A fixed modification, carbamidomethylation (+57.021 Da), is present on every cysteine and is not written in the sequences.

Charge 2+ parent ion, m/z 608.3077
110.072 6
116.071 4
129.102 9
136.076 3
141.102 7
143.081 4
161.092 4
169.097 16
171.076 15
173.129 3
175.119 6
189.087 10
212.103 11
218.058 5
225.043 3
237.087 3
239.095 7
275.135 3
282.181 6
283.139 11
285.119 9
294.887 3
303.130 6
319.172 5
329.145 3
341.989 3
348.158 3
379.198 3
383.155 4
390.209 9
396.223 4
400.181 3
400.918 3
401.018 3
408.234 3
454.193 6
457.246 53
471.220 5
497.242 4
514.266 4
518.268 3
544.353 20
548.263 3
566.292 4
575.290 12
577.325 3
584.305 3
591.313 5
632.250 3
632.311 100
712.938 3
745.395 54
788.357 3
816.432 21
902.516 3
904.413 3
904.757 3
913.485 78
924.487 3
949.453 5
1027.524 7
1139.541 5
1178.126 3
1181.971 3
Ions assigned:
| m/z | ion |
|---|---|
| 175.119 | y1 |
| 319.172 | y3 |
| 390.209 | y4 |
| 518.268 | y5 |
| 575.290 | y6 |
| 632.311 | y7 |
| 745.395 | y8 |
| 816.432 | y9 |
| 913.485 | y10 |
| 457.246 | y10++ |
| 1027.524 | y11 |
| 514.266 | y11++ |
| 189.087 | b2 |
| 303.130 | b3 |
| 400.181 | b4 |
| 471.220 | b5 |
| 584.305 | b6 |
| 171.076 | b2-H2O |
| 285.119 | b3-H2O |
| 383.155 | b4-NH3 |
| 454.193 | b5-NH3 |
| 566.292 | b6-H2O |
| 161.092 | a2 |
| 275.135 | a3 |
| 141.102 | internal PA-CO |
| 169.097 | internal PA |
| 212.103 | internal NP |
| 282.181 | internal PAL |
| 283.139 | internal NPA |
| 396.223 | internal NPAL |
Candidates, best first:
1. STNPALGGQAGSR (99%)
Formula: C48H82N18O19 | Error: +0.4 ppm | Explained intensity: 78% | Protein's organism: Phaffia rhodozyma | Precursor neutral mass: 1214.601 Da | Order not fixed by the main ion series: S1-T2, G11-S12

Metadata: Source species: Phaffia rhodozyma. Sample conditions: strain: CBS 6938; material: cells; time: 12 h culture; extract: K-ε-GG ubiquitin remnant peptide enrichment. Peptides were produced with trypsin as the protease. Acquisition details: instrument Q Exactive HF-X, fragmentation HCD.